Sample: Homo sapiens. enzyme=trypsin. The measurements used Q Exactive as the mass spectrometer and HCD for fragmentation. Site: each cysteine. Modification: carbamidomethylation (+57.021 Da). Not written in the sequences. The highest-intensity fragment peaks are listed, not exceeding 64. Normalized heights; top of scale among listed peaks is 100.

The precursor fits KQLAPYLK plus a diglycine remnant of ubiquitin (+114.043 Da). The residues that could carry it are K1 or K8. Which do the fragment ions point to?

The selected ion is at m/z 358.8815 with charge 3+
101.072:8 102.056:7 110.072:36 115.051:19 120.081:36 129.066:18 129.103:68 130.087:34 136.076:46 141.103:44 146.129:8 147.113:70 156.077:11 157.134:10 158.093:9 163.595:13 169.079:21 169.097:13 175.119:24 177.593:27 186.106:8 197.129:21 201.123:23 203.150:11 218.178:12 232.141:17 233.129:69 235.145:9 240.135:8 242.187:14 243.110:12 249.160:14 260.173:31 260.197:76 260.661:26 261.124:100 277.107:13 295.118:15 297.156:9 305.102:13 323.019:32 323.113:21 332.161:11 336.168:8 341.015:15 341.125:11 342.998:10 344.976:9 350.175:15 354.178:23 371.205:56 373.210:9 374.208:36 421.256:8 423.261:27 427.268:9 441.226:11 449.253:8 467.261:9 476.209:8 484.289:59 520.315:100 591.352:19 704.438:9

Judged by y1 at 147.113, y2 at 260.197 and b3 at 484.289, the fit is to K1 and not to K8. The location is K1: K[+114.0429]QLAPYLK.

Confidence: firm
Peak labels:
  520.315 y4
  260.197 y2
  147.113 y1
  129.103 y1-H2O
  484.289 b3
  371.205 b2
  136.076 Y immonium
  374.208 internal-PYL
  130.087 y1-NH3
  423.261 y3
  177.593 b2-NH3++
  260.661 y4++
  354.178 b2-NH3
  591.352 y5
  242.187 y2-H2O
  332.161 internal-APY
  467.261 b3-NH3
  704.438 y6
  186.106 b2++
  101.072 Q immonium